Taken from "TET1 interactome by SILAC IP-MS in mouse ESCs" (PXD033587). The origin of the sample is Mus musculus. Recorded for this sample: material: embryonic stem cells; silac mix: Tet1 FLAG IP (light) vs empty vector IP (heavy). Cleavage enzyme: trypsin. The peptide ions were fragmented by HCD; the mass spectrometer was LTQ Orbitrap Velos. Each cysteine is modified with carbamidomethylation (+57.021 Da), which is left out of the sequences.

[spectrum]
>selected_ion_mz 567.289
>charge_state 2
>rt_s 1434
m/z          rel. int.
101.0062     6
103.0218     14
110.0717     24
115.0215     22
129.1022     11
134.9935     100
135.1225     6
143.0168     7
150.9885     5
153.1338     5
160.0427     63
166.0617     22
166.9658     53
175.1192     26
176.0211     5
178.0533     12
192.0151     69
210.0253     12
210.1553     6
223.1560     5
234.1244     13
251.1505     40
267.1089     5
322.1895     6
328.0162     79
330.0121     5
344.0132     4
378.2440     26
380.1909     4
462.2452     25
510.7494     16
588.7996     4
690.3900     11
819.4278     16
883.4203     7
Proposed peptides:
1) IHEATGM[Oxidation]PAGK[Label:13C(6)] | firm, 99%
PTMs: oxidation on M7 and a heavy SILAC label on K11
Chemical formula: C41[13C]6H78N14O16S
Calculated monoisotopic mass: 1132.5642 Da
Bonds covered: 6 of 10
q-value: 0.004
Protein: Splicing factor 3A subunit 1 (Sf3a1, Q8K4Z5)
Residues: 742-752
Taxon: Mus musculus
Peak annotations: 110.0717 [Imm-H], 135.1225 [y1-H2O], 153.1338 [y1], 210.1553 [y2], 223.1560 [a2], 251.1505 [b2], 378.2440 [y4], 380.1909 [b3], 510.7494 [y10^2+], 690.3900 [y8-CH4SO], 819.4278 [y9-CH4SO], 883.4203 [y9]